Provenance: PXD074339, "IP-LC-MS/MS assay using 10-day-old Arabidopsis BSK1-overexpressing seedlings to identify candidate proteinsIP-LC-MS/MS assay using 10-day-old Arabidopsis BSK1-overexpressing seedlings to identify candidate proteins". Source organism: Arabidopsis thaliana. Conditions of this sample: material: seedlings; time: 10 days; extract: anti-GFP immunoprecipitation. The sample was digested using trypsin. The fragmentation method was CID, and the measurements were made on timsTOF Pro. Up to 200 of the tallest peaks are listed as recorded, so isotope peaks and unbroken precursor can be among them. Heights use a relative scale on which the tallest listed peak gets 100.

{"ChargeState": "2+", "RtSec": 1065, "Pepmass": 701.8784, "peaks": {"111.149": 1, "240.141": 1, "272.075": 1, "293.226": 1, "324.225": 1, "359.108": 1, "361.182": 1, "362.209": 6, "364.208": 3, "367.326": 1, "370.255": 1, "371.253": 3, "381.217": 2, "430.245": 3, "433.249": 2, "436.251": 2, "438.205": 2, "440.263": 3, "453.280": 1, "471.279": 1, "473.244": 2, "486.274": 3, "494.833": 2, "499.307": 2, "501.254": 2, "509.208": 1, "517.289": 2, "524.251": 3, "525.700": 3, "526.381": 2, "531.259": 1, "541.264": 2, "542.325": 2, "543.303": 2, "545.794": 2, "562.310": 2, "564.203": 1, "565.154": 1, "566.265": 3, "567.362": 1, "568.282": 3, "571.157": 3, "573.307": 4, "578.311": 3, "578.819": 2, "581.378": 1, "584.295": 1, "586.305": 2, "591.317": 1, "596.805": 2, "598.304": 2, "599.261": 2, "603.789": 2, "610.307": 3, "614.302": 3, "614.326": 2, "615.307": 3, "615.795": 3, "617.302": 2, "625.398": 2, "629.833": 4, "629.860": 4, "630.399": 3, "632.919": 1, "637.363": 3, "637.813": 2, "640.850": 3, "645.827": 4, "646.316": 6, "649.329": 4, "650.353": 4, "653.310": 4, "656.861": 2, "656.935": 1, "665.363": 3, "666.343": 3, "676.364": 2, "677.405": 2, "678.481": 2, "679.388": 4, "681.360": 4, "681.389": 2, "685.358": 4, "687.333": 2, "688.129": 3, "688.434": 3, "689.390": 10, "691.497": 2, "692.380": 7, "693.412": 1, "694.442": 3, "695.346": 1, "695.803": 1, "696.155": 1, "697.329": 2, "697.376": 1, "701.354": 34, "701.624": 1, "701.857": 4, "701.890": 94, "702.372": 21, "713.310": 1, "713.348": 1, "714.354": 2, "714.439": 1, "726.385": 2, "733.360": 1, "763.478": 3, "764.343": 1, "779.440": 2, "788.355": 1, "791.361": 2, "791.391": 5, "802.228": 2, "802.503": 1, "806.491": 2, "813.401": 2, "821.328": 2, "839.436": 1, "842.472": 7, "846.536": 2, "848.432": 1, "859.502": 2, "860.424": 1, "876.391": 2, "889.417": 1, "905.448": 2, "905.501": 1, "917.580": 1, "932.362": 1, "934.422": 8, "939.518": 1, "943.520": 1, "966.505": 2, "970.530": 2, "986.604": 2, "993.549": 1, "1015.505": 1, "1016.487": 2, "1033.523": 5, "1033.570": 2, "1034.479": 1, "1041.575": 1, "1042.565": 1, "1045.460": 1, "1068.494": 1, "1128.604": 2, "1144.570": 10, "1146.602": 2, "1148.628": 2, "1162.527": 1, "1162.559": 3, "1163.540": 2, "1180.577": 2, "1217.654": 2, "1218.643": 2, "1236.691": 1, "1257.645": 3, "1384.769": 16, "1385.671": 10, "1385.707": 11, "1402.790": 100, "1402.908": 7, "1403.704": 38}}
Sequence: K[Carbamidomethyl]AIELTEQANTK
P(correct): 30%
Other possibilities: [Carbamidomethyl]-KAIELTEQANTK (10%)
Localization is not certain.
Neutral mass: 1401.742 Da
Peak annotations for the first candidate: [(362.209, "y(3)"), (433.249, "y(4)"), (791.391, "y(7)"), (1033.523, "y(9)"), (1146.602, "y(10)"), (1217.654, "y(11)"), (370.255, "b(3)"), (842.472, "b(7)"), (970.530, "b(8)"), (1041.575, "b(9)"), (578.311, "b(10) 2+"), (543.303, "y(5)-H2O"), (1015.505, "y(9)-H2O"), (1016.487, "y(9)-NH3"), (1128.604, "y(10)-H2O"), (240.141, "b(2)-NH3"), (701.890, "prec 2+")]